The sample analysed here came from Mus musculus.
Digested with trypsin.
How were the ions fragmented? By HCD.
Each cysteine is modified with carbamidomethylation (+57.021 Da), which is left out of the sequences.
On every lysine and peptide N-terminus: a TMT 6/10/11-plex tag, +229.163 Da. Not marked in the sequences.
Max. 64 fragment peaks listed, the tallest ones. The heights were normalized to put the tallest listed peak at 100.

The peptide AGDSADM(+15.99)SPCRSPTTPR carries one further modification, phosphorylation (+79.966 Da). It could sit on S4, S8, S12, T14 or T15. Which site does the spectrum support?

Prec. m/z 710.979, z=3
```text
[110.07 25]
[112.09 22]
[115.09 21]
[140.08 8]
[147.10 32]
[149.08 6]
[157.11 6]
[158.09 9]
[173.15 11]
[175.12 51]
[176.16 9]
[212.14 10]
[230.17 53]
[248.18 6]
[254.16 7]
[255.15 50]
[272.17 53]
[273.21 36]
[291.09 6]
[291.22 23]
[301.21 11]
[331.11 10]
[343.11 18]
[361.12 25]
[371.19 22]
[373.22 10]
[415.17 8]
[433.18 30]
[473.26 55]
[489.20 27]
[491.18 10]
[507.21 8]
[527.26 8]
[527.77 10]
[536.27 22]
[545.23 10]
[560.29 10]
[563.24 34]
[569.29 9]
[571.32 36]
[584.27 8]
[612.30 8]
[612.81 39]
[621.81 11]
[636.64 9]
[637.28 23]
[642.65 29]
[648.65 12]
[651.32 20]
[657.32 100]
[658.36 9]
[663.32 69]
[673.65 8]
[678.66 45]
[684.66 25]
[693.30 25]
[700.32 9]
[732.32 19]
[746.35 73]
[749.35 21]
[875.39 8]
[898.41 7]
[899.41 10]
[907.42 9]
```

Compatible with b(4) at 560.29 and b(6) at 746.35: S8. Not compatible: S4. y(9)^2 at 536.27 and y(6) at 658.36 can be explained by S8 but not by S12. For y(9)^2 at 536.27, y(5) at 571.32 and y(6) at 658.36, S8 gives a match and placement on T14 gives none. The site of modification is S8; the peptide is AGDSADM(+15.99)S(+79.97)PCRSPTTPR.

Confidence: fairly high, 95%
Annotation: imm. R-17 112.09, y(1)-18 157.11, y(1)-17 158.09, y(1) 175.12, tag ion 230.17, y(2)-18 254.16, y(2)-17 255.15, y(2) 272.17, a(1) 273.21, b(1) 301.21, y(3) 373.22, b(3) 473.26, y(9)-18^2 527.26, y(9)^2 536.27, b(4) 560.29, y(5) 571.32, y(6) 658.36, b(6) 746.35